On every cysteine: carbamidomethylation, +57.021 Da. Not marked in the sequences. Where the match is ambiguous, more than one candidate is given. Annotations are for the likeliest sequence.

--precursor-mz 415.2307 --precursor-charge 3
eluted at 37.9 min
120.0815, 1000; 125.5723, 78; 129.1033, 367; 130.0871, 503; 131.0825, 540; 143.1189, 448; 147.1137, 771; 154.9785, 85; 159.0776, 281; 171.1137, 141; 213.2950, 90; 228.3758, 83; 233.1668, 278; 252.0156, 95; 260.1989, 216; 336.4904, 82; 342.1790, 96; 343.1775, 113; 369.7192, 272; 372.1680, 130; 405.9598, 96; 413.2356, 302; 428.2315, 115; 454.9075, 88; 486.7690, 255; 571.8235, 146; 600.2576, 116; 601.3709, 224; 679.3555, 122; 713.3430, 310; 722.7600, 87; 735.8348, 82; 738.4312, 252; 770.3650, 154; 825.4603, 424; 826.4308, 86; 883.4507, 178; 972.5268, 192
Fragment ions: 120.0815 imm F | 147.1137 y1 | 131.0825 a2 | 130.0871 y1-NH3 | 143.1189 int GL-CO | 825.4603 y7 | 129.1033 y1-H2O | 413.2356 y7++ | 159.0776 b2 | 369.7192 y6++ | 486.7690 y8++ | 738.4312 y6 | 601.3709 y5 | 260.1989 y2 | 972.5268 y8 | 571.8235 y10++ | 171.1137 int GL | 372.1680 int FSH | 342.1790 int NNL
Putative IDs:
1. TGLFSHNNLIK - 99%
Modified residues: none | Error: -1.4 ppm | Intensity explained: 74% | Residues the ladder does not order: N7-L9

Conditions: The digesting enzyme was trypsin. The spectra come from Orbitrap Exploris 480, and fragmentation was by HCD.